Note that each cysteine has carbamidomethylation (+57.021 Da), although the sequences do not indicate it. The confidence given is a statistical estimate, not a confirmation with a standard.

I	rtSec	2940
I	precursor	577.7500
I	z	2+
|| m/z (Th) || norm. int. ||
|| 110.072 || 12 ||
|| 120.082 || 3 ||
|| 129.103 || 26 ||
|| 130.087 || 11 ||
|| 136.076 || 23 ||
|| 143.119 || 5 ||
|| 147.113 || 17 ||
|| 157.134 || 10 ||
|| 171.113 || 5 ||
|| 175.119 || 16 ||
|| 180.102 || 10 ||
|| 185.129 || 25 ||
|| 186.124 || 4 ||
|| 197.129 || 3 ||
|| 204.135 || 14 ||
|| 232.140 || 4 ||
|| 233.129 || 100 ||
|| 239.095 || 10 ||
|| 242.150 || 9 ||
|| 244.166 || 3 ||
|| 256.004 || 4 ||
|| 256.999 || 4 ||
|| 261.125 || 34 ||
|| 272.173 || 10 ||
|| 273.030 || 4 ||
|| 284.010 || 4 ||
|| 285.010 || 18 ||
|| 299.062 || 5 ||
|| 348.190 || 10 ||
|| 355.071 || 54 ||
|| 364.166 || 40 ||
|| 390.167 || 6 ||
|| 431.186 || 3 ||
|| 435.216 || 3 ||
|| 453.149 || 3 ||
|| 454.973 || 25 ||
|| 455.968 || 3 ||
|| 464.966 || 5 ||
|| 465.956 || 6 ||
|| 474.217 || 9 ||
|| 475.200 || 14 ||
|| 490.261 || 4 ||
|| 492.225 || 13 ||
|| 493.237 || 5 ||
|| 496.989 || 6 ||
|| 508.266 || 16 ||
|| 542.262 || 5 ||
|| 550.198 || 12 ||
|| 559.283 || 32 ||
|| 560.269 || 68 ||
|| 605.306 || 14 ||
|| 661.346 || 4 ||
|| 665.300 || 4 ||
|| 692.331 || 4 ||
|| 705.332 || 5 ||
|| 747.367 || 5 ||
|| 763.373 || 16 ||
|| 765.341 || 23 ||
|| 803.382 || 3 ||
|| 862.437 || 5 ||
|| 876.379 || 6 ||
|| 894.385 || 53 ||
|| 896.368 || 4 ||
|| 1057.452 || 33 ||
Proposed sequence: PYECLQCGK
Certainty: 70%
Other candidates: PYECIQCGK 20%
The sequence fits with Ile and with Leu.
Neutral mass: 1153.485 Da
What each peak is (top candidate): 129.103 y1-H2O; 130.087 y1-NH3; 136.076 imm(Y); 147.113 y1; 186.124 y2-H2O; 204.135 y2; 233.129 a2; 242.150 int LQ; 261.125 b2; 364.166 y3; 390.167 b3; 474.217 y4-H2O; 475.200 y4-NH3; 492.225 y4; 550.198 b4; 605.306 y5; 765.341 y6; 876.379 y7-H2O; 894.385 y7; 1057.452 y8

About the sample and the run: Sample: Homo sapiens. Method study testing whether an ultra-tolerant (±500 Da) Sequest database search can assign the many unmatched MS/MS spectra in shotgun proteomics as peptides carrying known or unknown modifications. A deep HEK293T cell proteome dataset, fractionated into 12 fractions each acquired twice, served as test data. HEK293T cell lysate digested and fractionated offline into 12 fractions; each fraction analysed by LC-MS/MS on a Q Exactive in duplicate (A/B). Sample details: strain: HEK293T; material: cells; method: Q Exactive, data-dependent MS/MS. Proteins were digested with trypsin. Fragmentation was done with HCD.